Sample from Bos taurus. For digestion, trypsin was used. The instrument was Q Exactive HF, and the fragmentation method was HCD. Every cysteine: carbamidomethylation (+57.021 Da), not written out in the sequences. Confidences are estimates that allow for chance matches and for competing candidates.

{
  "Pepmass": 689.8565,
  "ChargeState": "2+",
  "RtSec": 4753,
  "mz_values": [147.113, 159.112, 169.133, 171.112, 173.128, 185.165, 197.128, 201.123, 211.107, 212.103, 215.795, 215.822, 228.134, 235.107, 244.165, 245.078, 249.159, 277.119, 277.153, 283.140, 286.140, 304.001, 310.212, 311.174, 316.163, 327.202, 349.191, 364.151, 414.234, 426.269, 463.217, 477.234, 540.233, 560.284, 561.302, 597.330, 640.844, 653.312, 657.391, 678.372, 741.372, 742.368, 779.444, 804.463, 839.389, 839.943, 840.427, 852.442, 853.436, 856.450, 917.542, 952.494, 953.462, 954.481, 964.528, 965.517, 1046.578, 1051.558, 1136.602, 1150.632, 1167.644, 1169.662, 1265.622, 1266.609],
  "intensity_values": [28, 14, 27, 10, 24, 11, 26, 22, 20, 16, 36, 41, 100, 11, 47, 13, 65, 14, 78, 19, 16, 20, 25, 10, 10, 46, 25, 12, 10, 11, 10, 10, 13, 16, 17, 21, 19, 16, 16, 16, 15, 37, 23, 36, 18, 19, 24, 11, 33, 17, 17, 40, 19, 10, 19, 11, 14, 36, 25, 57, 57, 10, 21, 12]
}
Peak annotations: 147.113: y1 +K; 349.191: y3 +AM; 779.444: y7; 964.528: y9 +GQ; 1265.622: y12 +GDE; 171.112: b2 +IG; 286.140: b3 +D
Suggested sequence: IGDEGQGFLIAMK
Conf.: 90%
Alternatives: none found
Modified residues: none
Elemental formula: C61H99N15O19S
Bonds covered: 7 of 12
Stretches of unproven order: G5-Q6, G7-I10, A11-M12
Likely interfering peptide: VQVVVTVLDYDK, 2+, precursor 689.39. Ions: 228.134: b2; 327.202: b3; 426.269: b4; 540.233: y4; 653.312: y5; 952.494: y8; 1150.632: y10